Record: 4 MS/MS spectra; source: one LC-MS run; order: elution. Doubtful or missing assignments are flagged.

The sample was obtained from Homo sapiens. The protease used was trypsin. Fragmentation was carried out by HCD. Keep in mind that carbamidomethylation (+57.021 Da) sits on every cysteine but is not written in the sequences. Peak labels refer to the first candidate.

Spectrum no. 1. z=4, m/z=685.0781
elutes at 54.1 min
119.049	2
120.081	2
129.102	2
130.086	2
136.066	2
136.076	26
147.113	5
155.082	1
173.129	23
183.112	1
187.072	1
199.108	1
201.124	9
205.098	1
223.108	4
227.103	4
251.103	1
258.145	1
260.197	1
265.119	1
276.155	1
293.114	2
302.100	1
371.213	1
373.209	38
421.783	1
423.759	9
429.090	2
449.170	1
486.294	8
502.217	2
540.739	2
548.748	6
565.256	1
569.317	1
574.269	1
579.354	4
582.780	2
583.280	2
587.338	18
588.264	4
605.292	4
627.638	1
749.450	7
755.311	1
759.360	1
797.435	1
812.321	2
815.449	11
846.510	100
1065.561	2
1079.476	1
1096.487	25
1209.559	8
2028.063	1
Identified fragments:
  147.113 y1 +K
  276.155 y2 +E
  373.209 y3 +P
  486.294 y4 +I
  587.338 y5 +T
  815.449 y7 +EV
  1065.561 y9 +SY
  201.124 b2 +SL
  258.145 b3 +G
  502.217 b5 +ED
  129.102 y1-H2O
  130.086 y1-NH3
  797.435 y7-H2O
  183.112 b2-H2O
  583.280 b6-H2O
  173.129 a2
  187.072 int. GE
  199.108 int. PE-CO
  223.108 int. SY-CO
  227.103 int. PE
  251.103 int. SY
  265.119 int. YE-CO
  293.114 int. YE
  302.100 int. GED
  449.170 int. GEFD
  120.081 imm. F
  136.076 imm. Y
Putative peptide: SLGEDVIFHPEGEFDSYEVTIPEK
Confidence: very likely
Backbone bonds with an ion: 10 of 23

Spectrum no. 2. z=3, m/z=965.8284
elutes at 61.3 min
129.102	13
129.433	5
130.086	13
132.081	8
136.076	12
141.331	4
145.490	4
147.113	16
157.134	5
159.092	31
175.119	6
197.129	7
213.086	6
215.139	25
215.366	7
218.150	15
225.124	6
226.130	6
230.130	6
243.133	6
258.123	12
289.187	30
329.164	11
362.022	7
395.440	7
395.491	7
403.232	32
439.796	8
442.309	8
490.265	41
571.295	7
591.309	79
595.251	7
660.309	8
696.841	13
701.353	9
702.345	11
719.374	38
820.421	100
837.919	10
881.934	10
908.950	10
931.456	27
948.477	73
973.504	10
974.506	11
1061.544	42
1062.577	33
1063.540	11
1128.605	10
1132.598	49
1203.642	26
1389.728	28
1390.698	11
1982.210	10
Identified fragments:
  147.113 y1 +K
  218.150 y2 +A
  289.187 y3 +A
  403.232 y4 +N
  490.265 y5 +S
  591.309 y6 +T
  719.374 y7 +Q
  820.421 y8 +T
  948.477 y9 +Q
  1061.544 y10 +L
  1132.598 y11 +A
  1203.642 y12 +A
  1389.728 y13 +W
  243.133 b2 +EI
  696.841 b12 2+
  881.934 b15 2+ +IWA
  129.102 y1-H2O
  130.086 y1-NH3
  701.353 y7-H2O
  702.345 y7-NH3
  931.456 y9-NH3
  1128.605 y21-NH3 2+
  225.124 b2-H2O
  837.919 b14-NH3 2+
  908.950 b16-NH3 2+
  215.139 a2
  230.130 int. WA-CO
  258.123 int. WA
  329.164 int. WAA
  136.076 imm. Y
  159.092 imm. W
Putative peptide: EISYENTQISRAIWAALQTQTSNAAK picked at isotope +1
Confidence: very likely
Backbone bonds with an ion: 15 of 25

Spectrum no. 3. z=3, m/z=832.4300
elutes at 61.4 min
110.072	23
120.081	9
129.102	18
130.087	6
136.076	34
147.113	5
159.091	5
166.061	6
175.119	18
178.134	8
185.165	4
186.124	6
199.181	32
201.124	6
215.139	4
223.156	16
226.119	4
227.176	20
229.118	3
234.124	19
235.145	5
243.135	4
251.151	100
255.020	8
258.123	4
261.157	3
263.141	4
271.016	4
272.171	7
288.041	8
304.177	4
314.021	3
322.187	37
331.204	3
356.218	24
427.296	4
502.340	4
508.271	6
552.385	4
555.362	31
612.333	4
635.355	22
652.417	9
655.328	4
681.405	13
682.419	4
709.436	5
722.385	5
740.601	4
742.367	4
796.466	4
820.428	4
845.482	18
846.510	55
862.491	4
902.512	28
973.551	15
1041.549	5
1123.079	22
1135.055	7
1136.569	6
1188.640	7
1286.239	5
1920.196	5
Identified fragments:
  175.119 y1 +R
  635.355 y5
  845.482 y7 +PL
  902.512 y8 +G
  973.551 y9 +A
  1188.640 y11 +SQ
  251.151 b2 +LH
  322.187 b3 +A
  508.271 b4 +W
  655.328 b5 +F
  742.367 b6 +S
  304.177 b3-H2O
  223.156 a2
  201.124 int. LS
  226.119 int. AGP
  258.123 int. AW
  110.072 imm. H
  120.081 imm. F
  136.076 imm. Y
  159.091 imm. W
Putative peptide: LHAWFSWLHQSQAGPLPLSYR picked at isotope +1
Confidence: likely
Not ruled out: LHAWFSWLHQ(+0.98)SQAGPLPLSYR [long shot]
Deamidation and a 13C precursor both add about 1 Da.

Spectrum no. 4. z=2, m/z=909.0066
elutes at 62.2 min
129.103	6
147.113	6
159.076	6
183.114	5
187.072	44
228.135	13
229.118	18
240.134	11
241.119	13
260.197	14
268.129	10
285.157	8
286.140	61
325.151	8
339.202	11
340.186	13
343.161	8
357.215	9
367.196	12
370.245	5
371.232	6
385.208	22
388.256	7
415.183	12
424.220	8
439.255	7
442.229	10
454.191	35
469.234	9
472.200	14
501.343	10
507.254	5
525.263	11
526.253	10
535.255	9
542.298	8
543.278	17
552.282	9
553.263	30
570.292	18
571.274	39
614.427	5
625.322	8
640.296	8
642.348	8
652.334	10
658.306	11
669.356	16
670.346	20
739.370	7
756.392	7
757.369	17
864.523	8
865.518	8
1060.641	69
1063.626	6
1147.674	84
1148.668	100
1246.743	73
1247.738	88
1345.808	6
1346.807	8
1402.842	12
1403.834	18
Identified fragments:
  147.113 y1 +K
  260.197 y2 +L
  388.256 y3 +Q
  501.343 y4 +L
  614.427 y5 +L
  864.523 y7 +SY
  1060.641 y9 +PV
  1147.674 y10 +S
  1246.743 y11 +V
  1345.808 y12 +V
  1402.842 y13 +G
  187.072 b2 +GE
  286.140 b3 +V
  415.183 b4 +Q(+0.98)
  472.200 b5 +G
  571.274 b6 +V
  670.346 b7 +V
  757.369 b8 +S
  129.103 y1-H2O
  370.245 y3-H2O
  371.232 y3-NH3
  268.129 b3-H2O
  454.191 b5-H2O
  553.263 b6-H2O
  652.334 b7-H2O
  739.370 b8-H2O
  159.076 a2
  543.278 a6
  642.348 a7
  229.118 int. EV
  385.208 int. VQ(+0.98)GV
  1148.668 y10 13C
  1247.738 y11 13C
  1346.807 y12 13C
  1403.834 y13 13C
Putative peptide: GEVQ(+0.98)GVVSPVSYLLQLK
Confidence: near certain
Backbone bonds with an ion: 13 of 16